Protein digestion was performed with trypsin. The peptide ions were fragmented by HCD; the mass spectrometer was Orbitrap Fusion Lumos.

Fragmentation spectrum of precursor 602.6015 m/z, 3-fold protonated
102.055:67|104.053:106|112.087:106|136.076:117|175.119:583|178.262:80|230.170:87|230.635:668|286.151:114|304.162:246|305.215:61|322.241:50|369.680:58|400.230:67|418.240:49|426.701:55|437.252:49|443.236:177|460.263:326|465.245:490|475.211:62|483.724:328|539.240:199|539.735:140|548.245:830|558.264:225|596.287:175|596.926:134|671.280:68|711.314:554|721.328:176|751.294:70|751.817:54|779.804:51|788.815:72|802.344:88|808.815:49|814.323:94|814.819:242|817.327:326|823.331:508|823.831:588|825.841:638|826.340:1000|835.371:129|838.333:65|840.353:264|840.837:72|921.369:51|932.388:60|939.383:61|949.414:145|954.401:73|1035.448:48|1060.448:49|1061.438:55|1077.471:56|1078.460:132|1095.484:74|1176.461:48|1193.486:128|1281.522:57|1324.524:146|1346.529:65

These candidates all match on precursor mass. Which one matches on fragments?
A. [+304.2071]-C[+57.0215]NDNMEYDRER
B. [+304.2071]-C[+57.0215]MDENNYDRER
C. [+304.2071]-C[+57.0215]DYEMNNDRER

The answer is B, [+304.2071]-C[+57.0215]MDENNYDRER. Matching the b and y ions to the spectrum gives 10 for A, 17 for B and 8 for C.

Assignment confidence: secure
Marked peaks: y8^2+ at 548.25, y3^2+ at 230.64, y1 at 175.12, b3 at 711.31, b1 at 465.25, y7^2+ at 483.72, y3 at 460.26, b4 at 840.35, y2 at 304.16, y4-NH3 at 558.26, y8-H2O^2+ at 539.24, y3-NH3 at 443.24, y5-NH3 at 721.33, b2 at 596.29, y10-NH3 at 1324.52, y7-NH3 at 949.41, y8-NH3^2+ at 539.74, prec-NH3^3+ at 596.93, y8-NH3 at 1078.46, y6-NH3 at 835.37, y9-NH3 at 1193.49, imm(Y) at 136.08, y2-H2O at 286.15, imm(M) at 104.05, imm(R-NH3) at 112.09, y8 at 1095.48, b5 at 954.40, y10^2+ at 671.28, imm(E) at 102.06, b8 at 1346.53, y7-NH3^2+ at 475.21, intact tag at 305.22, y5^2+ at 369.68, y8-H2O at 1077.47, y6^2+ at 426.70, b9^2+ at 751.82, a1 at 437.25